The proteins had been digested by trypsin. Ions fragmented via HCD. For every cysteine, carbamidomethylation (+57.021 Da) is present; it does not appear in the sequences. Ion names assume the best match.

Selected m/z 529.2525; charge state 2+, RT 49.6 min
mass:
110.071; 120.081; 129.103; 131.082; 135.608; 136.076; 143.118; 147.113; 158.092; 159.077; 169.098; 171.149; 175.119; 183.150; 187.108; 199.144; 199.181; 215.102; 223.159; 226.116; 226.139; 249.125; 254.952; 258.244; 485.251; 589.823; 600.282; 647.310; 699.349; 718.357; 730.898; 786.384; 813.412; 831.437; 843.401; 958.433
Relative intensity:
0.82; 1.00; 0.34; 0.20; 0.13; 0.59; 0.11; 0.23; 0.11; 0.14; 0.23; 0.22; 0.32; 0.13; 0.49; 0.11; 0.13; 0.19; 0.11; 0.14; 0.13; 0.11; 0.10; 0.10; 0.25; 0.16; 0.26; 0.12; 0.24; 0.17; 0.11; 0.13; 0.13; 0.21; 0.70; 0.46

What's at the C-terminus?
The residue is arginine (R).

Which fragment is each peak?
- imm. F, 120.081
- imm. Y, 136.076
- y1-NH3, 158.092
- y1, 175.119
- a2, 187.108
- b2, 215.102
- y3, 485.251
- y4, 600.282
- y5, 699.349
- y6, 786.384
- y7, 843.401
- y8, 958.433

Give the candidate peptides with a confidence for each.
VDGSVDFYR
Probability correct: 99%
Alternative assignments: -

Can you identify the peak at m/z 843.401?
At m/z 843.401: y7, corresponding to the last 7 residues (GSVDFYR), charge 1+.

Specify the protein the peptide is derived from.
Ficolin-2 (FCN2, Q15485), residues 149 to 157.